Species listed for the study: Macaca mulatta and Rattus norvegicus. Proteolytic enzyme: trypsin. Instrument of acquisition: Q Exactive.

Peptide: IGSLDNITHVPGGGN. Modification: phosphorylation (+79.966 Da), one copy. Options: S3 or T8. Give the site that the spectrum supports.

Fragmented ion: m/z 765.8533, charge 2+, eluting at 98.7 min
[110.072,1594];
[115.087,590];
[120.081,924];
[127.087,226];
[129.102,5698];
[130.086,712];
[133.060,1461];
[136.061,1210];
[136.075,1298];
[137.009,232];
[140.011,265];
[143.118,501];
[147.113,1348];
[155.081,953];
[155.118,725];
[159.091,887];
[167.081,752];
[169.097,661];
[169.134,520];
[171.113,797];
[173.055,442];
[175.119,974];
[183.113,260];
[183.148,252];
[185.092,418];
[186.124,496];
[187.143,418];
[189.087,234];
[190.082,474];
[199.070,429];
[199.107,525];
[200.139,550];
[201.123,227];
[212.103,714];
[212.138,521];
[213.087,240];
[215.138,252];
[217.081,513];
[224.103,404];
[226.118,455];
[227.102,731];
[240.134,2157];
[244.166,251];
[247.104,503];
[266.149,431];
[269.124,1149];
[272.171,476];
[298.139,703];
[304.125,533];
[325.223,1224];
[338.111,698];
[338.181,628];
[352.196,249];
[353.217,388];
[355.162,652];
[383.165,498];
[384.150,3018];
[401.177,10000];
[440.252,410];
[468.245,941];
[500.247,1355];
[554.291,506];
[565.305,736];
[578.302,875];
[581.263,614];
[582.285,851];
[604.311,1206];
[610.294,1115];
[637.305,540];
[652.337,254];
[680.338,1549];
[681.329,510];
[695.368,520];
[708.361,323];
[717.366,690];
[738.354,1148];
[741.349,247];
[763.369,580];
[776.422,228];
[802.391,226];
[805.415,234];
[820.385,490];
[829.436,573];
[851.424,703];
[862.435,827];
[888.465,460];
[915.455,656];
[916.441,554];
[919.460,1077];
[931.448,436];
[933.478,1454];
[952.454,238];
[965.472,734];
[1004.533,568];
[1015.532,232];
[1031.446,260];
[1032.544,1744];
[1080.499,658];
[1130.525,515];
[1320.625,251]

Looking at y8 at 738.354, y9 at 851.424 and y10 at 965.472, the match is with S3, not with T8. Answer: S3 (IGS[Phospho]LDNITHVPGGGN).

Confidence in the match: 99%
Identified fragments: 401.177 = y5, 384.150 = y5-NH3, 240.134 = b3-H3PO4, 1032.544 = b10-H3PO4, 110.072 = H immonium, 133.060 = y1, 933.478 = b9-H3PO4, 500.247 = y6, 269.124 = PGGG internal, 738.354 = y8, 155.081 = PG internal, 468.245 = b5-H3PO4, 582.285 = b6-H3PO4, 171.113 = b2, 565.305 = b11-H3PO4++, 965.472 = y10, 212.103 = PGG internal, 851.424 = y9, 338.111 = b3, 1080.499 = y11, 338.181 = THV internal, 637.305 = y7, 304.125 = y4, 695.368 = b7-H3PO4, 1130.525 = b10, 247.104 = y3, 143.118 = a2, 190.082 = y2, 173.055 = y2-NH3, 187.143 = IT-CO internal, 353.217 = b4-H3PO4, 1031.446 = b9, 215.138 = IT internal, 352.196 = ITH internal, 127.087 = PG-CO internal